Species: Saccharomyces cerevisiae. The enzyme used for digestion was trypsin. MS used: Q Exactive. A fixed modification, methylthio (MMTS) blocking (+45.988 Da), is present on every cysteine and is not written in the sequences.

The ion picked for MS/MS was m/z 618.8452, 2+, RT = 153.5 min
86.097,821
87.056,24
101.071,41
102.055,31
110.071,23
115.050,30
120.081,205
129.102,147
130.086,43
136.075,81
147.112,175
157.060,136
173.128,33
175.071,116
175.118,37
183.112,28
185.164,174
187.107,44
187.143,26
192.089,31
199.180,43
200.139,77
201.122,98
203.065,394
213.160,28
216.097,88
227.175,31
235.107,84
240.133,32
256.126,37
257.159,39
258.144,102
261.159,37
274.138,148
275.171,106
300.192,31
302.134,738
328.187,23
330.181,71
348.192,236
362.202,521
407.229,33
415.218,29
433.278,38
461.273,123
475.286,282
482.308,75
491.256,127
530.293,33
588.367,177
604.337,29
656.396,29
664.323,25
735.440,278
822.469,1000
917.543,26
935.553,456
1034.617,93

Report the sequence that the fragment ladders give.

Precursor neutral mass is 1235.676 Da (m/z 618.8452, charge state 2+).

y fragments, read from the C-terminus, starting with one water and one proton (19.018):
y1 147.112: +128.094 = K
y2 275.171: +128.059 = Q
y3 362.202: +87.031 = S
y4 475.286: +113.084 = L/I
y5 588.367: +113.081 = L/I
y6 735.440: +147.073 = F
y7 822.469: +87.029 = S
y8 935.553: +113.084 = L/I
y9 1034.617: +99.064 = V
From the last y ion to the intact peptide (MH+): 202.07 = a gap that may be A + M, or D + S (this step gives no order)

b ladder as read from the N-terminus, with a proton (1.007) as the base:
b2 203.065: +202.058 = a gap that may be A + M, or D + S (this step gives no order)
b3 302.134: +99.069 = V
b4 415.218: +113.084 = L/I

Combined: [202.058 Da]VLSFLLSQK. These steps give only the mass of each gap. L stands for leucine or isoleucine, which have the same mass.

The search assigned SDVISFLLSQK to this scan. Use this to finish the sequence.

The gap of 202.058 is SD, calculated 202.059.
Calculated mass 1235.676 Da; observed 1235.676 Da.

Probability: 99%
Assigned peaks: y7+ = 822.469; immonium L/I = 86.097; b3+ = 302.134; y3+ = 362.202; y8+ = 935.553; b2+ = 203.065; y4+ = 475.286; y6+ = 735.440; int ISF = 348.192; immonium F = 120.081; y5+ = 588.367; y1+ = 147.112; int VI-CO = 185.164; a3+ = 274.138; y1-H2O+ = 129.102; int ISFL = 461.273; a2+ = 175.071; y2+ = 275.171; y2-NH3+ = 258.144; int IS = 201.122; y9+ = 1034.617; int SQ = 216.097; int SF = 235.107; int ISF-H2O = 330.181; int LL-CO = 199.180; y1-NH3+ = 130.086; immonium Q = 101.071; y2-H2O+ = 257.159; int FL = 261.159; int IS-CO = 173.128; int VIS = 300.192; int LL = 227.175; b4+ = 415.218; int IS-H2O = 183.112; int VI = 213.160; y8-H2O+ = 917.543; int DVI = 328.187